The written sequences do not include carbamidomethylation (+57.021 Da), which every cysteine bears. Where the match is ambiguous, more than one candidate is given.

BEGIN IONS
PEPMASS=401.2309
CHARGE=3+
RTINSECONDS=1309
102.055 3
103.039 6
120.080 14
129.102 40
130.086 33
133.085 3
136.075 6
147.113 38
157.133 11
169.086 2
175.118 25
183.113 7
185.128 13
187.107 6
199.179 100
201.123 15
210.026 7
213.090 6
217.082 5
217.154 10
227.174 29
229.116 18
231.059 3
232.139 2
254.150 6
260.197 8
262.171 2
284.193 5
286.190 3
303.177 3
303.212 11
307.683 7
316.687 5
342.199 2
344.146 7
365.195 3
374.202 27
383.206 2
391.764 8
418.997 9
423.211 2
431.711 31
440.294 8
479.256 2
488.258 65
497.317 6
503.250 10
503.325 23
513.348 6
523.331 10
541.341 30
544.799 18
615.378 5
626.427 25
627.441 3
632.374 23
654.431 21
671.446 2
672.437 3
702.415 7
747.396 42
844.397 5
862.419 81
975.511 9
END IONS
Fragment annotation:
199.179	a2
862.419	y7
488.258	y8(2+)
747.396	y6
431.711	y7(2+)
227.174	b2
374.202	y6(2+)
175.118	y1
503.325	y4
632.374	y5
544.799	y9(2+)
229.116	internal LN[+0.9840]
201.123	internal TV
303.212	y2
975.511	y8
344.146	internal LN[+0.9840]D
307.683	y5-18(2+)
183.113	internal TV-18
316.687	y5(2+)
231.059	internal N[+0.9840]D
102.055	imm(E)
365.195	y6-18(2+)
286.190	y2-17
479.256	y8-18(2+)
423.211	y7-17(2+)
342.199	internal LLN[+0.9840]
Best hit: ILLN[+0.9840]DETVKR
Estimated probability: 99%
Mods: deamidation on N4; Elemental formula: C52H92N14O18; Mass error: -0.4 ppm; Share of listed intensity explained: 59%; Backbone bonds with an ion: 8 of 9; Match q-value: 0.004

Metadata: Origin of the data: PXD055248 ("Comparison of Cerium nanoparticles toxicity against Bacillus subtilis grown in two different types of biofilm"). Organism(s): Bacillus subtilis. Sample conditions: strain: NCIB3610. The enzyme used for digestion was trypsin. These spectra were measured on Q Exactive.